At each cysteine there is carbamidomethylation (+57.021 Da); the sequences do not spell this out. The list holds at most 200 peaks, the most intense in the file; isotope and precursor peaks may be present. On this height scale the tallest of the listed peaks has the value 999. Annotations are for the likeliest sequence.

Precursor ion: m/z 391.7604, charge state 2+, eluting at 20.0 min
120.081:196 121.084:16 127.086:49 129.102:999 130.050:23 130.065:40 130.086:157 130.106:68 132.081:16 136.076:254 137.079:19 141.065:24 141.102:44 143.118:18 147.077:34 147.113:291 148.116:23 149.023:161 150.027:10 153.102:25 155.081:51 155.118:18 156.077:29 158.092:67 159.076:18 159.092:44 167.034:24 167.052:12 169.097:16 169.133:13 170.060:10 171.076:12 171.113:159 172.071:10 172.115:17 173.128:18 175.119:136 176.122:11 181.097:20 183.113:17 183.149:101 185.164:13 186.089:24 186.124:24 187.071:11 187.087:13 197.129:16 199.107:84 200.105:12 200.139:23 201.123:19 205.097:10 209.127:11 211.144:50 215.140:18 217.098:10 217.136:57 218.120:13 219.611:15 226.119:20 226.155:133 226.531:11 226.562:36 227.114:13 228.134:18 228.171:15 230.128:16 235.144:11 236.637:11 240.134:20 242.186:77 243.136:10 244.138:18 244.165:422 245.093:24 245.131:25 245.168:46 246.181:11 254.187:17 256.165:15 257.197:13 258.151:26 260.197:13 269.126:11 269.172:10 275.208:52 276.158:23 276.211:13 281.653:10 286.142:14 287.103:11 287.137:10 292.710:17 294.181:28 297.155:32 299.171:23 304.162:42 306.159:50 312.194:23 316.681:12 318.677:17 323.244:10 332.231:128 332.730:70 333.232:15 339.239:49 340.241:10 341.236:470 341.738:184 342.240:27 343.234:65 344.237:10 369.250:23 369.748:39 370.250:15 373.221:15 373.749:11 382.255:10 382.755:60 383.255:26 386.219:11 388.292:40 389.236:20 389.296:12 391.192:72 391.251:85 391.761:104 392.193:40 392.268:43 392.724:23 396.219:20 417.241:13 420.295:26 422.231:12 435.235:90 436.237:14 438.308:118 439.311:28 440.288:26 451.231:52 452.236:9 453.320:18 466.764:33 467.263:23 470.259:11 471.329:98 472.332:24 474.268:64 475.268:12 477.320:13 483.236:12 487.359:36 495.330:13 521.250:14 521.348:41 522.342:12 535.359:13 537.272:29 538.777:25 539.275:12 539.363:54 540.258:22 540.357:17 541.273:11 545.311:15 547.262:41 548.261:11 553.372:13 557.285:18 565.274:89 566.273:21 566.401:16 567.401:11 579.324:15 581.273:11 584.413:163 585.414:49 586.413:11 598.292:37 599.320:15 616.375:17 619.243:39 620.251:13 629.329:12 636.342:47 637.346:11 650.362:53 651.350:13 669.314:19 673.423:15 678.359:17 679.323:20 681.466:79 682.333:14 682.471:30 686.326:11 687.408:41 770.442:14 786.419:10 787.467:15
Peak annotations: y1 147.113, y2 244.165, y3 343.234, y4 471.329, y5 584.413, y5^2+ 292.710, y6 681.466, y6^2+ 341.236, b2 199.107, b3 312.194, b4 440.288, y1-H2O 129.102, y1-NH3 130.086, y2-H2O 226.155, y4-H2O 453.320, b2-H2O 181.097, b3-H2O 294.181, b5-H2O 521.348, a2 171.113, parent-H2O^2+ 382.755, parent^2+ 391.761, int. PLK 339.239, int. PLKV 438.308, int. PLKVP 535.359, y1 13C 148.116, a2 13C 172.115, y2 13C 245.168, int. PLK 13C 340.241, y6^2+ 13C 341.738, y6^2+ 13C2 342.240, y3 13C 344.237, parent-H2O^2+ 13C 383.255, int. PLKV 13C 439.311, y4 13C 472.332, y5 13C 585.414, y5 13C2 586.413, y6 13C 682.471
Candidate sequences:
* TPLKVPK, probability 99%
Mods: none
Elemental formula: C37H67N9O9
Theoretical neutral mass: 781.5062 Da
Mass error: +0.1 ppm
Cleavages seen: 6 of 6
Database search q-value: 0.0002
Source protein: DUF1722 domain-containing protein (Ferpe_1642, H9UDV7)
Organism: Fervidobacterium pennivorans
Order not fixed by the main ion series: none

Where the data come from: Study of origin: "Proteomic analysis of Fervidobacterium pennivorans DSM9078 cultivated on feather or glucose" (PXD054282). Source organism: Fervidobacterium pennivorans DSM 9078. Sample details: strain: DSM 9078; genome: CP003260. Protein cleavage by trypsin. Acquisition instrument: Orbitrap Exploris 480.